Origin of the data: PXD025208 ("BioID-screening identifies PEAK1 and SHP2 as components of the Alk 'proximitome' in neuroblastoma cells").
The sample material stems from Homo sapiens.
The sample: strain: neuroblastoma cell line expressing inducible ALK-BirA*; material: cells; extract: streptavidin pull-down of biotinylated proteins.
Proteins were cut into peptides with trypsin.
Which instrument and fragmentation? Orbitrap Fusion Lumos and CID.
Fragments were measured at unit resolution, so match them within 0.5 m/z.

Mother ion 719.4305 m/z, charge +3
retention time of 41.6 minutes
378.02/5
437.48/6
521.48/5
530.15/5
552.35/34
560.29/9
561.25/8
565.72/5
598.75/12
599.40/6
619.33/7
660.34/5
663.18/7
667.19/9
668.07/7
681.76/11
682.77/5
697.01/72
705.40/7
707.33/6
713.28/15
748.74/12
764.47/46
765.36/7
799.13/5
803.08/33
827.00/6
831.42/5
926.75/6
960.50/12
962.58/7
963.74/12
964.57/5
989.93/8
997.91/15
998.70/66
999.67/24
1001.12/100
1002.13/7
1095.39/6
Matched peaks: y2 552.35 | y3 667.19 | y4 764.47 | y5++ 598.75 | y7++ 713.28 | y10+++ 681.76 | b5 831.42 | b6 960.50 | b7++ 697.01 | b9++ 803.08 | y4 isotope 765.36
Proposed peptides:
1. (+42.01)-AGEK(+304.21)VEK(+304.21)PDTK(+304.21) (very strong, 99%)
Calculated monoisotopic mass: 2155.2670 Da
Precursor error: +1.2 ppm
Explained intensity: 40%
Bonds covered: 7 of 10
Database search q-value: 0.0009
Precursor neutral mass: 2155.270 Da